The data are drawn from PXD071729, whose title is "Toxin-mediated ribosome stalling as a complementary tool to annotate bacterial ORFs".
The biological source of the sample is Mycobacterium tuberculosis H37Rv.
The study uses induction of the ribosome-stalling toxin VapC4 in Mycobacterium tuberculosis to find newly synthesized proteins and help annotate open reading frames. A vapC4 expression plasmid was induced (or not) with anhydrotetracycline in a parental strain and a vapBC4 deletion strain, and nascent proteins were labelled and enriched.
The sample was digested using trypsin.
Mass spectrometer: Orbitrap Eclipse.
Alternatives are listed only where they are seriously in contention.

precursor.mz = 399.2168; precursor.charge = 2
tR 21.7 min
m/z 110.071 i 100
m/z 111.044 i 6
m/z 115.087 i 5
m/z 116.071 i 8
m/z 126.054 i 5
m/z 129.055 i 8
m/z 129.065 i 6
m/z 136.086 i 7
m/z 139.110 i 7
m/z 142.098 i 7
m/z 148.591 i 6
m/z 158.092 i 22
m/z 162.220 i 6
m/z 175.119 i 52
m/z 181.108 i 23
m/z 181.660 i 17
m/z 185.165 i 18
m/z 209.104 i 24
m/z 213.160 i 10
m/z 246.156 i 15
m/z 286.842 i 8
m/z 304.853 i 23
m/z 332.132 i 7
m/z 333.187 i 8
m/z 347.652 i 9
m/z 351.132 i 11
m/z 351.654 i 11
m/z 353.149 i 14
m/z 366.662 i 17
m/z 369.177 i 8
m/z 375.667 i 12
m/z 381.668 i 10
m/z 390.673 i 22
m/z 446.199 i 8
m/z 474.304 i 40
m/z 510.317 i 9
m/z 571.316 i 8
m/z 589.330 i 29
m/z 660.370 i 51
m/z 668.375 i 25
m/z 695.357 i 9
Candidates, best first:
  HADSIVR (fairly high)
Calculated mass: 796.4192 Da | Intensity explained: 55% | Backbone bonds with an ion: 4 of 6 | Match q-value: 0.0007 | Source protein: GMP synthase [glutamine-hydrolyzing] (guaA, P9WMS7) | Location: 425-431 | Organism: Mycobacterium tuberculosis | Neutral mass: 796.419 Da | Order not shown by the fragments: S4-V6
Annotated peaks:
  110.07 imm(H)
  158.09 y(1)-NH3
  175.12 y(1)
  181.11 a(2)
  185.17 int IV-CO
  209.10 b(2)
  213.16 int IV
  474.30 y(4)
  571.32 y(5)-H2O
  589.33 y(5)
  660.37 y(6)